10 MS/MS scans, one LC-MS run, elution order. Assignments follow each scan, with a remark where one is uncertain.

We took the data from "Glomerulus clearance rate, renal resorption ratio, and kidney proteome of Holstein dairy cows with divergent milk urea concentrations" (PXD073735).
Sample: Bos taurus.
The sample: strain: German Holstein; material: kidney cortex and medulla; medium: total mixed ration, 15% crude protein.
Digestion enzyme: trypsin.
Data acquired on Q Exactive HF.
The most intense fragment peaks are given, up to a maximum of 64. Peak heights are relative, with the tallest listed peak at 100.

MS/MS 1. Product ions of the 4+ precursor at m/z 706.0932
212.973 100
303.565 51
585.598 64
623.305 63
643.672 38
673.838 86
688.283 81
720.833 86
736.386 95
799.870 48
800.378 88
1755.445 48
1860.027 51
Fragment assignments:
720.833 y16++
799.870 y18++
623.305 b6
736.386 b7
800.378 y18++ M+1
Likeliest peptide: APPQTQLPSGASSGTGSTSATHGGGPTPGTR selected as M+1 (prob. 60%); or another sequence or form (prob. 40%)

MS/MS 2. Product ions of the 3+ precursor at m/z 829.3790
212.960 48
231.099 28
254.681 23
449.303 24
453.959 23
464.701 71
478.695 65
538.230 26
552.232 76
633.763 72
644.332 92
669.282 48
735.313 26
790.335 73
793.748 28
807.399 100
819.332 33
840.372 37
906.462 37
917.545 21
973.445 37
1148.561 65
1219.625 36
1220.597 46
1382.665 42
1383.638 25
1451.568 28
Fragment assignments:
644.332 y6
807.399 y7
906.462 y8
1148.561 y11
1219.625 y12
1382.665 y13
819.332 b6
478.695 b7++
552.232 b8++
633.763 b9++
669.282 b10++
790.335 b13++
Likeliest peptide: TREEEC(+71.04)HFYAGGQVYPGEVSR selected as M+1 (prob. 90%)
Theoretical neutral mass: 2484.1128 Da | Stretches of unproven order: T1-C6, G11-Q13, P16-R21

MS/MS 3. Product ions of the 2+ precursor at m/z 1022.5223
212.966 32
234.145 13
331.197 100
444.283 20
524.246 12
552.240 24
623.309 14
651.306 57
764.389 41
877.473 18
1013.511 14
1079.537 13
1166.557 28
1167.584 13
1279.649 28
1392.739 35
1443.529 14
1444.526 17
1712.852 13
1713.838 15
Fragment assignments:
234.145 y2
331.197 y3
444.283 y4
1079.537 y10
1166.557 y11
1279.649 y12
1392.739 y13
552.240 b5
651.306 b6
764.389 b7
877.473 b8
1712.852 b16
524.246 a5
623.309 a6
1013.511 precursor-NH3++
Likeliest peptide: IADDHVILSSSSSC(+71.04)LLPSK selected as M+1 (prob. 90%)
Theoretical neutral mass: 2042.0354 Da | Stretches of unproven order: I1-H5, S10-L15, S18-K19

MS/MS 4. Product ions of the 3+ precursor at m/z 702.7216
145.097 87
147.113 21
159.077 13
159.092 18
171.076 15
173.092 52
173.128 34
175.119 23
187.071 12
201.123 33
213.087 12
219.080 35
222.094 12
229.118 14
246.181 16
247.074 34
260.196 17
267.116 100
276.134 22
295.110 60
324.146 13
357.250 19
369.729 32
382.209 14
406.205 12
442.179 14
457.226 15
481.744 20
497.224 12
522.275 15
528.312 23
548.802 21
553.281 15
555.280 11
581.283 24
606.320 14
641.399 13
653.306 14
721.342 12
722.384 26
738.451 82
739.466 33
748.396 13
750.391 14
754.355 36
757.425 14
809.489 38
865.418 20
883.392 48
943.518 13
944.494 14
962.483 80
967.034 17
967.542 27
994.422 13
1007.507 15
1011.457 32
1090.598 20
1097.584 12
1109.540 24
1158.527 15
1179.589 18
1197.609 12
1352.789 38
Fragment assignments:
147.113 y1
260.196 y2
357.250 y3
528.312 y5
641.399 y6
738.451 y7
369.729 y7++
809.489 y8
1352.789 y13
967.034 y18++
173.092 b2
1197.609 b11
1179.589 b11-H2O
145.097 a2
382.209 PLGN internal
159.092 W immonium
967.542 y18++ M+1
Likeliest peptide: TASGIWHPFVTVAPLGNPLK selected as M+1 (prob. 99%)
Theoretical neutral mass: 2104.1469 Da | Stretches of unproven order: T1-A2, S3-H7, P8-T11, G16-N17

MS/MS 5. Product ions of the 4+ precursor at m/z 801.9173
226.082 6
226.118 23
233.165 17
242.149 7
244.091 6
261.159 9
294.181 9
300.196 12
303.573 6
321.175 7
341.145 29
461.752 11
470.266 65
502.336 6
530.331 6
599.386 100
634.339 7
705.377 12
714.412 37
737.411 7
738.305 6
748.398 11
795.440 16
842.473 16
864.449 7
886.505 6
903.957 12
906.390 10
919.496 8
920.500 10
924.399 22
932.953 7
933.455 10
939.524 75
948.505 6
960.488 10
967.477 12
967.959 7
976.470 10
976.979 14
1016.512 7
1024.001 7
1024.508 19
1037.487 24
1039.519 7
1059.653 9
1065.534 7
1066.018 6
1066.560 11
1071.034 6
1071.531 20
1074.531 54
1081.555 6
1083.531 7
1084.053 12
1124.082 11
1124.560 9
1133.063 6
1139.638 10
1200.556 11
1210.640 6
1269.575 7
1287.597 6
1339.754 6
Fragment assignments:
502.336 y4
599.386 y5
300.196 y5++
714.412 y6
842.473 y7
939.524 y8
470.266 y8++
1139.638 y10
1339.754 y12
242.149 b2
738.305 b6
924.399 b8
1037.487 b9
1200.556 b10
932.953 b16++
976.470 b17++
1083.531 b19++
1133.063 b20++
461.752 y8-NH3++
906.390 b8-H2O
1269.575 b11-H2O
967.959 b17-NH3++
1024.001 b18-H2O++
1024.508 b18-NH3++
1074.531 b19-H2O++
1124.560 b20-NH3++
226.118 PQ internal
244.091 QD internal
341.145 PQD internal
933.455 b16++ M+1
976.979 b17++ M+1
Likeliest peptide: LQDEHDSVLYSIVDLHSITVPQDPTILR selected as M+1 (prob. 99%)
Theoretical neutral mass: 3202.6510 Da | Stretches of unproven order: L1-Q2, D3-D6, S7-V8, S11-H16, T25-R28

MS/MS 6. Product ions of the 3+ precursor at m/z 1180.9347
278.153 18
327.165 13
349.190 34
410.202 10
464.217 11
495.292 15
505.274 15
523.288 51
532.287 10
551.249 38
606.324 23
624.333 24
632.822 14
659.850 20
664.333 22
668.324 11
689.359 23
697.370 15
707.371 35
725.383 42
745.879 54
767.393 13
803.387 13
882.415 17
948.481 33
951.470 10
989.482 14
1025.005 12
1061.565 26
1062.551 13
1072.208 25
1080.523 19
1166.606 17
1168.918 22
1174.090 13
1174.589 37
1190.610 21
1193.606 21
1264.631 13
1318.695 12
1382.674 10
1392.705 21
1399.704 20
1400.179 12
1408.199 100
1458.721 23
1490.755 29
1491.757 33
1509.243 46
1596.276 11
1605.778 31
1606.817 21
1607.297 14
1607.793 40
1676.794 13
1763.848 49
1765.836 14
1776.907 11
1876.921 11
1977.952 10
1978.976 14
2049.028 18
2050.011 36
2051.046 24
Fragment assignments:
951.470 y7
1080.523 y8
1978.976 y16
2050.011 y17
1392.705 y23++
1490.755 b13
745.879 b13++
1174.589 precursor-H2O+++
1491.757 b13 M+1
Likeliest peptide: VEQGGERWSKPHVATLSLHSLFELRTC(+71.04)MEK selected as M+1 (prob. 60%); or another sequence or form (prob. 40%)

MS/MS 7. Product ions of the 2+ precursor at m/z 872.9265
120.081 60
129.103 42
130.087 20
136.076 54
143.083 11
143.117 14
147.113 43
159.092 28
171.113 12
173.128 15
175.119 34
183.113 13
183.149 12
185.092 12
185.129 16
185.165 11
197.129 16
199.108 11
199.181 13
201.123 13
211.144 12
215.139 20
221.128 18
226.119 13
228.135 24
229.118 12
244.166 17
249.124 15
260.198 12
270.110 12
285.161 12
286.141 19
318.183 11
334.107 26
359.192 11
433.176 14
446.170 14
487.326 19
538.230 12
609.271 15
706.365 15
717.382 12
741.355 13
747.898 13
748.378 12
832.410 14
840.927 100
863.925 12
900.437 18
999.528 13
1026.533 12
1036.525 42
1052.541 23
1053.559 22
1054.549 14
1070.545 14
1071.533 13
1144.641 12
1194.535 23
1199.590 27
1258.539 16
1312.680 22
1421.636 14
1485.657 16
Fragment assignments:
147.113 y1
260.198 y2
487.326 y4
900.437 y7
999.528 y8
1070.545 y9
1199.590 y10
1312.680 y11
334.107 b3
433.176 b4
1258.539 b11
1485.657 b13
129.103 y1-H2O
130.087 y1-NH3
1052.541 y9-H2O
270.110 b3-CH4SO
1194.535 b11-CH4SO
840.927 precursor-CH4SO++
863.925 precursor-H2O++
318.183 AVF internal
120.081 F immonium
Likeliest peptide: ADM(+15.99)VIEAVFEDLNLK and a sodium ion in place of a proton (+21.982 Da), position not fixed by the fragments (prob. 90%)

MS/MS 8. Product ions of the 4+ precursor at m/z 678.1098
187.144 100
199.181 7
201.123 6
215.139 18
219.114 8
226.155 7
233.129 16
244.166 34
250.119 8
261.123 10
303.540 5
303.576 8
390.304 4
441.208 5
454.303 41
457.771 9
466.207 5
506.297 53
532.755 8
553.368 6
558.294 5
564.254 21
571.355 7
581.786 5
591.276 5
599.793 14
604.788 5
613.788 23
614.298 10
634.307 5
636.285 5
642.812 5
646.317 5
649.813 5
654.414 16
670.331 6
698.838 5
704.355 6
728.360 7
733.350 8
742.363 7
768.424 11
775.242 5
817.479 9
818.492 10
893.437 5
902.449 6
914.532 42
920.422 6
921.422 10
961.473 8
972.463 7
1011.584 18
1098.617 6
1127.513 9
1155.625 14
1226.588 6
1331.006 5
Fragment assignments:
244.166 y2
454.303 y4
553.368 y5
654.414 y6
817.479 y7
914.532 y8
457.771 y8++
1011.584 y9
506.297 y9++
1098.617 y10
1155.625 y11
215.139 b2
226.155 y2-H2O
187.144 a2
201.123 TV internal
233.129 PY-CO internal
261.123 PY internal
558.294 PPYTV internal
591.276 PYSDK internal
704.355 PYSDKL internal
Likeliest peptide: TIPYSDKLFEM(+15.99)VLGSPPYTVPLPK selected as M+1 (prob. 85%); or another sequence or form (prob. 15%)
Theoretical neutral mass: 2707.4183 Da | Stretches of unproven order: T1-I2, P3-L13, P21-L22, P23-K24

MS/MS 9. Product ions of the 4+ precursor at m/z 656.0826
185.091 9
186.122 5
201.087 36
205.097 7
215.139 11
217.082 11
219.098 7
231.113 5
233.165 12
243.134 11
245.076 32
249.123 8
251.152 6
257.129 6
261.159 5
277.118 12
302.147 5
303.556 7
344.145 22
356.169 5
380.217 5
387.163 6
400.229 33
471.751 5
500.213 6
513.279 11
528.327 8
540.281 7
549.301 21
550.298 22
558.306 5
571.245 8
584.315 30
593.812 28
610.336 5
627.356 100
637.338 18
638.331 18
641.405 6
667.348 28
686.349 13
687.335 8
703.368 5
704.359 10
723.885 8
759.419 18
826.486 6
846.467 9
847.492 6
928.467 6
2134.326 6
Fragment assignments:
400.229 y4
528.327 y5
641.405 y6
826.486 y8
550.298 y11++
593.812 y12++
667.348 y13++
723.885 y14++
759.419 y15++
245.076 b2
344.145 b3
513.279 y10-NH3++
217.082 a2
387.163 WEA internal
500.213 PSWE internal
Likeliest peptide: DEVLFPSWEALFSGSEGQLKPGAR selected as M+1 (prob. 90%)
Theoretical neutral mass: 2619.2969 Da | Stretches of unproven order: D1-E2, L4-E9, G14-E16, G17-Q18, P21-R24

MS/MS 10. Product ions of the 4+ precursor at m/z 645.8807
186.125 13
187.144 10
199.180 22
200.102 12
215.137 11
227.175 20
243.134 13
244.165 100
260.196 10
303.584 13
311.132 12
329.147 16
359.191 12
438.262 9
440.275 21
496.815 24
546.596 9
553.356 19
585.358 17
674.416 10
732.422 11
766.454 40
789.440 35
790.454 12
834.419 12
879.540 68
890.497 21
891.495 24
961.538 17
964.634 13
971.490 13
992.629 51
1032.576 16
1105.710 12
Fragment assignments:
244.165 y2
359.191 y3
585.358 y5
732.422 y6
789.440 y7
890.497 y8
961.538 y9
1032.576 y10
766.454 b8
879.540 b9
440.275 b9++
992.629 b10
496.815 b10++
1105.710 b11
553.356 b11++
674.416 b13++
964.634 a10
199.180 LL-CO internal
200.102 AQ internal
215.137 LE-CO internal
227.175 LL internal
243.134 LE internal
311.132 EAQ-H2O internal
329.147 EAQ internal
891.495 y8 M+1
Likeliest peptide: GLLRPGTALILLEAQAATGFIIDPK selected as M+2 (prob. 98%)
Theoretical neutral mass: 2577.4894 Da | Stretches of unproven order: G1-A8, L12-E13, A14-Q15, P24-K25